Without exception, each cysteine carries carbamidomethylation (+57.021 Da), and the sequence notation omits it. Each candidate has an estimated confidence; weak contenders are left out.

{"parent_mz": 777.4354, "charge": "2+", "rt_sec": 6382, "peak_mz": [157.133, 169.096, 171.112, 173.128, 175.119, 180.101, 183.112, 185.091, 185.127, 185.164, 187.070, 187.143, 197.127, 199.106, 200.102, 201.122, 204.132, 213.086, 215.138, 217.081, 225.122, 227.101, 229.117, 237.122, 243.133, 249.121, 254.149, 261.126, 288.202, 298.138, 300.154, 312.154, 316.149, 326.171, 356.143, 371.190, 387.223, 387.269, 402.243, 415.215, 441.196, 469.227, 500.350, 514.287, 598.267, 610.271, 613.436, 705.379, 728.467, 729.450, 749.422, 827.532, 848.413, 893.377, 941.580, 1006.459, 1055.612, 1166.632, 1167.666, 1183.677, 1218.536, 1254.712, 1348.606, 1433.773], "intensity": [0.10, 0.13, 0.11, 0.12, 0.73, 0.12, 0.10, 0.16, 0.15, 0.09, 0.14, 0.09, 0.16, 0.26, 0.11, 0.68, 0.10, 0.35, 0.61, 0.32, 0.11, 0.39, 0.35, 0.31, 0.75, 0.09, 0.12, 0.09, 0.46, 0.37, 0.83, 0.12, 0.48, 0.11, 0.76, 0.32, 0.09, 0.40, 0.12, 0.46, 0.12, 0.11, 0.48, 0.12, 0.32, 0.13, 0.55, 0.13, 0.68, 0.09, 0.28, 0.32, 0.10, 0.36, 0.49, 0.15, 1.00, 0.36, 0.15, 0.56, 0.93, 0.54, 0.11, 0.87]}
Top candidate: ADIAQNNVDILVIR 99%
Modified residues: none
Monoisotopic mass: 1552.8573 Da
Explained intensity: 37%
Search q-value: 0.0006
Order not fixed by the main ion series: A1-D2
What each peak is:
175.119 → y1
187.070 → b2
288.202 → y2
300.154 → b3
371.190 → b4
387.269 → y3
500.350 → y4
613.436 → y5
728.467 → y6
827.532 → y7
941.580 → y8
1055.612 → y9
1183.677 → y10
1254.712 → y11

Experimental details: Enzyme: trypsin. These spectra were measured on Q Exactive.